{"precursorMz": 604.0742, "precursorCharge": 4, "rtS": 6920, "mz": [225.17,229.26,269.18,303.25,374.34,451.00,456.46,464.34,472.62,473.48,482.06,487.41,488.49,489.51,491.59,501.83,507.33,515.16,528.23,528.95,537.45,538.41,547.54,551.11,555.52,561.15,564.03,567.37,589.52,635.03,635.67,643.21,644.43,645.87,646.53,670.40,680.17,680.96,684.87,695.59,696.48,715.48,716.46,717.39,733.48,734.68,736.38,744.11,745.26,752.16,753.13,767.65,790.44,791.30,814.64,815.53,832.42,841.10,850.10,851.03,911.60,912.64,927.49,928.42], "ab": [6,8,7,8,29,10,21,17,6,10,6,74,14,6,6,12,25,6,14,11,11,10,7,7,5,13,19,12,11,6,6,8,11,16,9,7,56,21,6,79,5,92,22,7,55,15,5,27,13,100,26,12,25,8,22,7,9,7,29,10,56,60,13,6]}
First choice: unassigned

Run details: The sample under study is from Mus musculus. Experimental condition: strain: Diversity Outbred; material: heart; mixed in run: 10 mice of ages 6, 12 and 18 months, both sexes. Proteolysis: trypsin. Mass spectrometer: Orbitrap Fusion. Fragmentation method: CID. The fragment scans are low resolution (about ±0.5 m/z).